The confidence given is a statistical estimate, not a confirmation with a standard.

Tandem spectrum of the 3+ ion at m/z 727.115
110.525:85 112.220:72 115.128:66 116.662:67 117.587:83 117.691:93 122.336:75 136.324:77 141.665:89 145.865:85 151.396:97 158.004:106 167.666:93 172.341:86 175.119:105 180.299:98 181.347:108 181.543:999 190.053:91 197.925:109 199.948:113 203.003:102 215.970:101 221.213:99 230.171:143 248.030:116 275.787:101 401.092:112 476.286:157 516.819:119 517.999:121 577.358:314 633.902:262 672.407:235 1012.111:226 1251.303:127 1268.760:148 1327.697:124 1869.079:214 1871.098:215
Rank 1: (tmtpro)-SSK(tmtpro)ELLLQPVTISR, probability 90%
Molecular formula: C85[13C]14H173N21[15N]4O28
Calculated monoisotopic mass: 2178.3233 Da
Intensity explained: 21%
Bond coverage: 6 of 13
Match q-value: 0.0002
Organism: Mus musculus
Order taken from the database: S1-K3, E4-L5, L7-Q8, P9-V10, T11-S13
Peak assignments:
110.525 85 ?
112.220 72 ?
115.128 66 ?
116.662 67 ?
117.587 83 ?
117.691 93 ?
122.336 75 ?
136.324 77 ?
141.665 89 ?
145.865 85 ?
151.396 97 ?
158.004 106 ?
167.666 93 ?
172.341 86 ?
175.119 105 y1
180.299 98 ?
181.347 108 ?
181.543 999 ?
190.053 91 ?
197.925 109 ?
199.948 113 ?
203.003 102 ?
215.970 101 ?
221.213 99 ?
230.171 143 ?
248.030 116 ?
275.787 101 ?
401.092 112 ?
476.286 157 y4
516.819 119 ?
517.999 121 ?
577.358 314 b5^2
633.902 262 b6^2
672.407 235 y6
1012.111 226 ?
1251.303 127 ?
1268.760 148 y11
1327.697 124 ?
1869.079 214 ?
1871.098 215 ?

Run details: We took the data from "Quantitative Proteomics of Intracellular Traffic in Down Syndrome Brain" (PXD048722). The sample under study is from Mus musculus. Sample conditions: strain: Ts65Dn x B6C3F1 offspring; material: cerebral cortex synaptic fraction; extract: Triton-insoluble synaptic fraction. The digesting enzyme was trypsin. Acquisition instrument: Orbitrap Fusion.